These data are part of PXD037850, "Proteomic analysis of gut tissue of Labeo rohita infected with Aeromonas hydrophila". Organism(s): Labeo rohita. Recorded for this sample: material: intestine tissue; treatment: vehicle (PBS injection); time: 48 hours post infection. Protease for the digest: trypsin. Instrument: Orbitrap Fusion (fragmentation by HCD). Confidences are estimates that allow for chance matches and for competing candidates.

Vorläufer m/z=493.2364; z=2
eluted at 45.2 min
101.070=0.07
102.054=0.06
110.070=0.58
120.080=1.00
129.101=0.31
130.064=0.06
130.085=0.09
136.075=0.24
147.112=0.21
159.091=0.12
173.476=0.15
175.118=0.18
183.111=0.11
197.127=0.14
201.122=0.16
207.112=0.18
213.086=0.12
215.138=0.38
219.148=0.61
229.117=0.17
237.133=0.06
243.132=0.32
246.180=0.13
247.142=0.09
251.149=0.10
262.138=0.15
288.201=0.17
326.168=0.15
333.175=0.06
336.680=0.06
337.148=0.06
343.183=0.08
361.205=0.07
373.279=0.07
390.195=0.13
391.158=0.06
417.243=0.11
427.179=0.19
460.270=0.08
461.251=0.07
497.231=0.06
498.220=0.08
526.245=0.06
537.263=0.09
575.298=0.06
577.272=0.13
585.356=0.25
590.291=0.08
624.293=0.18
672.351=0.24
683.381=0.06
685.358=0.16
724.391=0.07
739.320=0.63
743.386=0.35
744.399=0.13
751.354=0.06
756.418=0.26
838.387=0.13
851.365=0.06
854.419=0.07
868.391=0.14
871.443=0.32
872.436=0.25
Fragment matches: 120.080 [imm. F], 129.101 [y1-H2O], 130.085 [y1-NH3], 147.112 [y1], 219.148 [a2], 247.142 [b2], 262.138 [y2], 333.175 [y3], 390.195 [y4], 391.158 [internal FGAD], 537.263 [y5], 624.293 [y6], 739.320 [y7], 838.387 [y8]
Best candidate: FVDSFGADK
Conf.: secure, 99%
Also possible: -
Modifications: none
Chemical formula: C45H64N10O15
Monoisotopic mass: 984.4553 Da
Error: +3.0 ppm
Matched intensity: 34%
Backbone bonds with an ion: 8 of 8
From protein: Trifunctional enzyme subunit alpha, mitochondrial (ROHU_012048, A0A498LIF2)
Residues: 1147-1155